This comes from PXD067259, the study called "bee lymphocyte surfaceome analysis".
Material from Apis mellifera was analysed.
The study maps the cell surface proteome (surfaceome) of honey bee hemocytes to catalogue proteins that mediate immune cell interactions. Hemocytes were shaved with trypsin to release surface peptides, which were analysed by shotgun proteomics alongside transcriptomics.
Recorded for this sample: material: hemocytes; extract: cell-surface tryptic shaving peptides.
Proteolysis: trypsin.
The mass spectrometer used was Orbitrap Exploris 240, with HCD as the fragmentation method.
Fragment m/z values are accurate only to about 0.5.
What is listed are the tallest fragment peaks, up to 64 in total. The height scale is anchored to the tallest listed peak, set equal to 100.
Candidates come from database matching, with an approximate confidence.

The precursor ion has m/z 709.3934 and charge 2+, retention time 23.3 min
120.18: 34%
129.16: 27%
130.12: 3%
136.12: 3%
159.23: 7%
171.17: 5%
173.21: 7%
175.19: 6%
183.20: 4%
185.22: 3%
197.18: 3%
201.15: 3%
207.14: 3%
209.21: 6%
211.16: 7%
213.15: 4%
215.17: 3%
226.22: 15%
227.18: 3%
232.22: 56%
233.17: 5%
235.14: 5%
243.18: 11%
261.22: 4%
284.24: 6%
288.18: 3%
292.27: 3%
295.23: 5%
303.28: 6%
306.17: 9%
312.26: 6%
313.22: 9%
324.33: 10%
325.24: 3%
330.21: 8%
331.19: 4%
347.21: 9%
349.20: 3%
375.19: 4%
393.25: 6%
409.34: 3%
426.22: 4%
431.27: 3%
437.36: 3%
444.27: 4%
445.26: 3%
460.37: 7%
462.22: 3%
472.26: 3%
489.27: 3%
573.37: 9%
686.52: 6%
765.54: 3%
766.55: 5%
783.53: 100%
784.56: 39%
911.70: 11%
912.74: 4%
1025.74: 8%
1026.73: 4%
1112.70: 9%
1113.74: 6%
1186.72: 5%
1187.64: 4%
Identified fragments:
| m/z | ion |
|---|---|
| 783.53 | y7 |
| 232.22 | y2 |
| 784.56 | y7 isotope |
| 120.18 | imm(F) |
| 911.70 | y8 |
| 306.17 | b3 |
| 573.37 | y5 |
| 347.21 | y3 |
| 1112.70 | y10 |
| 330.21 | y3-NH3 |
| 1025.74 | y9 |
| 159.23 | b2 |
| 460.37 | y4 |
| 393.25 | b4 |
| 1113.74 | y10 isotope |
| 686.52 | y6 |
| 175.19 | y1 |
| 1186.72 | b11 |
| 766.55 | y7-NH3 |
| 375.19 | b4-H2O |
| 912.74 | y8 isotope |
| 1187.64 | b11 isotope |
| 1026.73 | y9 isotope |
| 215.17 | y2-NH3 |
| 489.27 | b5-H2O |
| 288.18 | b3-H2O |
| 765.54 | y7-H2O |
Rank 1: TGFSNKPILIDGR, 99%
Mass error: -0.2 ppm
Protein match: Large ribosomal subunit protein uL13 (551418, A0A7M7R9C5)
Protein's organism: Apis mellifera
Neutral mass: 1416.772 Da